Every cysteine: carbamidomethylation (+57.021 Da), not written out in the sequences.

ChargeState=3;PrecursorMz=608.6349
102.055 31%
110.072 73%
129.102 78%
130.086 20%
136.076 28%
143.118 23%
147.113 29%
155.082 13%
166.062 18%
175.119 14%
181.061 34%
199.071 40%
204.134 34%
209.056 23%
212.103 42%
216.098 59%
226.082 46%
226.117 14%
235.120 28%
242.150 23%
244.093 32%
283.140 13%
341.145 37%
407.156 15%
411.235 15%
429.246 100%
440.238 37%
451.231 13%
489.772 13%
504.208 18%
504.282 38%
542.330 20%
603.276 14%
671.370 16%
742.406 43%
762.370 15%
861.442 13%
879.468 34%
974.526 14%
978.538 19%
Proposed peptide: ENPNEYVVHAELPGAGK (confidence 0.99)
Chemical formula: C80H122N22O27; Precursor error: -1.2 ppm; Explained intensity: 75%; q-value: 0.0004; Neutral mass: 1822.883 Da; Order not fixed by the main ion series: E1-N2, N4-V7, P13-A15
Ions assigned: a1 102.055, imm H 110.072, y1-H2O 129.102, y1-NH3 130.086, imm Y 136.076, y1 147.113, int. PG 155.082, y2 204.134, int. NP 212.103, a2 216.098, b2-H2O 226.082, int. PGA 226.117, b2 244.093, int. PGAG 283.140, b3 341.145, int. NEY 407.156, y5 429.246, y9++ 440.238, int. HAEL 451.231, y10++ 489.772, int. PNEY 504.208, y6 542.330, int. PNEYV 603.276, y7 671.370, y8 742.406, y9 879.468, y10 978.538

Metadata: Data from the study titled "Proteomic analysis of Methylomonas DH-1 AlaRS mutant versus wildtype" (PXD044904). The sample was obtained from Methylomonas sp. The sample was digested using trypsin. MS2 spectra: HCD, acquired on Q Exactive Plus.